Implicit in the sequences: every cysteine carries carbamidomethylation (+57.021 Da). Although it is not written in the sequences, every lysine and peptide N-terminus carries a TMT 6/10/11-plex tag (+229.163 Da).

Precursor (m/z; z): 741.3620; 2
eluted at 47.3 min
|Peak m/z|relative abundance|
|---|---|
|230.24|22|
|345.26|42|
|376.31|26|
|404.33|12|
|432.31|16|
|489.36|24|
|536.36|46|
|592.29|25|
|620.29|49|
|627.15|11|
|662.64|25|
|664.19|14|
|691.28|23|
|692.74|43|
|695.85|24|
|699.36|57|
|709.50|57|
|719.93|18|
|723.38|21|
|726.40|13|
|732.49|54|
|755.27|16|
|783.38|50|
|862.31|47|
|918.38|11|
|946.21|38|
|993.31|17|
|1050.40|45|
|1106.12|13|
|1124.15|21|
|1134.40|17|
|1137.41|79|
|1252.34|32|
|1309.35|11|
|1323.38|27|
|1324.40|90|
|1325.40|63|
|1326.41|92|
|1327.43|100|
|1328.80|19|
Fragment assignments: 376.31 = y1; 536.36 = y2; 699.36 = y3; 862.31 = y4; 993.31 = y5; 1050.40 = y6; 1137.41 = y7; 345.26 = b1; 432.31 = b2; 489.36 = b3; 620.29 = b4; 783.38 = b5; 946.21 = b6; 404.33 = a2; 592.29 = a4; 755.27 = a5; 918.38 = a6; 732.49 = p-H2O++
Best hit: DSGMYYCK
Probability correct: 0.99
Also possible: none in contention
Formula: C59[13C]8H102N12[15N]2O19S2 | Calculated mass: 1480.7096 Da | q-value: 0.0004 | Precursor neutral mass: 1480.709 Da | Stretches of unproven order: none

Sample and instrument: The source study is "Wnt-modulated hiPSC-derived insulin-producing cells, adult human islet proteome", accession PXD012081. Sample: Homo sapiens. Digestion enzyme: trypsin. The instrument was Orbitrap Fusion, and the fragmentation method was CID. MS2 resolution: low (0.5 m/z tolerance).